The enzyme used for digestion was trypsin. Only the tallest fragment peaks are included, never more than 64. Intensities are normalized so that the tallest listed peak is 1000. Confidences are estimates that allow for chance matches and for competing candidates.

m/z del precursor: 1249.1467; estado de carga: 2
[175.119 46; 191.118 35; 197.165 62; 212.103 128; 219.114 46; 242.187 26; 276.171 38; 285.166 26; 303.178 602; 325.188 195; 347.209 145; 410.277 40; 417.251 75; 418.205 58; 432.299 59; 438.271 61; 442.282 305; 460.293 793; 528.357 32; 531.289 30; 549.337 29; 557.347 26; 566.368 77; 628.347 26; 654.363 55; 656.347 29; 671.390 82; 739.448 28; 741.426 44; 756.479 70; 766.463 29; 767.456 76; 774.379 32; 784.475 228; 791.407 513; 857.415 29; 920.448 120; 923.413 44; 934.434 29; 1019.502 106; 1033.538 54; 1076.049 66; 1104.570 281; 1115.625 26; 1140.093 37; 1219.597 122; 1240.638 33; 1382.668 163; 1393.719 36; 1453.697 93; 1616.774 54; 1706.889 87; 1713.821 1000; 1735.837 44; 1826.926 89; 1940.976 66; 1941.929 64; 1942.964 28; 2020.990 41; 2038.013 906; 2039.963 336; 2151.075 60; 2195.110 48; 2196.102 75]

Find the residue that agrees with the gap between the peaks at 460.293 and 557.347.
The gap amounts to 97.054; the matching residue is proline (P) at residue mass 97.053.

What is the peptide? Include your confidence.
AFKLPNLPYAYDALEPYIDQR (99%)

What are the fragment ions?
175.119,y1+
191.118,a2+
212.103,int. PN
219.114,b2+
242.187,int. KL
276.171,int. FK
285.166,y2-H2O+
303.178,y2+
325.188,int. LPN
347.209,b3+
418.205,y3+
432.299,a4+
438.271,int. LPNL
442.282,b4-H2O+
460.293,b4+
531.289,y4+
557.347,b5+
654.363,b6-NH3+
671.390,b6+
756.479,a7+
766.463,b7-H2O+
767.456,b7-NH3+
774.379,y6-NH3+
784.475,b7+
791.407,y6+
857.415,y14++
920.448,y7+
1019.502,y17++
1033.538,y8+
1076.049,y18++
1104.570,y9+
1115.625,b10+
1140.093,y19++
1219.597,y10+
1240.638,prec-NH3++
1382.668,y11+
1393.719,b12+
1453.697,y12+
1616.774,y13+
1706.889,b15+
1713.821,y14+
2020.990,y17-NH3+
2038.013,y17+
2151.075,y18+
2195.110,b19+
2196.102,b19+ iso1

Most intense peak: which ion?
You are looking at y14+ at m/z 1713.821, which corresponds to the last 14 residues (PYAYDALEPYIDQR), charge 1+.